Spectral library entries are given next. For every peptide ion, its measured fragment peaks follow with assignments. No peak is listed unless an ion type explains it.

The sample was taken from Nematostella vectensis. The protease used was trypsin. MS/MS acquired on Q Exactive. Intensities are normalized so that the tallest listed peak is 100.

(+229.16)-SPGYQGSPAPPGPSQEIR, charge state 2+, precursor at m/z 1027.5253
136.075 8 imm. Y
155.081 9 int(PG)
175.118 32 y1
230.169 88 intact tag
288.201 27 y2
317.200 100 b1
318.143 7 int(PGY)
446.201 8 int(PGYQ)
471.274 12 b3
590.253 5 int(PGYQGS)
606.341 17 a4
634.336 20 b4
729.385 9 y6
734.399 6 a5
762.394 19 b5
786.405 9 y7
819.414 12 b6
866.431 5 y8-17
869.426 5 y17(2+)
878.452 11 a7
883.458 17 y8
888.434 5 b7-18
906.446 27 b7
962.497 4 y9-18
963.486 23 y9-17
980.511 72 y9
1018.517 3 precursor-18(2+)
1046.541 12 a9
1051.549 5 y10
1074.536 35 b9
1148.600 45 y11
1235.629 8 y12
1292.652 20 y13
1403.687 5 y14-17
1420.710 7 y14
1720.831 6 y17-17
1737.847 18 y17
Confidence in the match: 99%

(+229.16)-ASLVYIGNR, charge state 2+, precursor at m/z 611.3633
112.087 7 imm. R-17
136.075 20 imm. Y
158.092 8 y1-17
175.118 31 y1
230.170 100 intact tag
272.134 4 y2-17
273.211 10 a1
301.206 11 b1
388.238 7 b2
473.327 35 a3
501.322 15 b3
600.390 32 b4
622.328 6 y5
763.453 22 b5
876.537 6 b6
921.511 11 y8
Confidence in the match: 99%

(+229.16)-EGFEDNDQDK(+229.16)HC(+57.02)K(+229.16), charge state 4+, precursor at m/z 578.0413
101.071 5 imm. Q
102.055 28 imm. E
110.071 51 imm. H
120.080 31 imm. F
133.042 5 imm. C(cam)
230.076 9 int(DN)
230.169 100 intact tag
244.092 4 int(DQ)
331.216 4 a1
345.102 5 int(DND)
359.211 15 b1
376.274 39 y1
382.553 4 y5(3+)
416.232 30 b2
473.289 5 int(DK(+229.16))
495.323 10 int(K(+229.16)H)
535.304 20 a3
536.304 63 y2
563.300 50 b3
664.348 10 a4
673.362 38 y3
692.341 36 b4
807.368 27 b5
921.408 6 b6
1030.618 50 y4
1036.437 12 b7
1145.644 25 y5
1155.068 14 precursor(2+)
1256.677 33 y6-17
1273.704 21 y6
1279.520 5 b9
1388.729 24 y7
1485.744 5 y8-17
1502.769 19 y8
1600.783 6 y9-17
1617.800 15 y9
1636.775 8 b10
Confidence in the match: 99%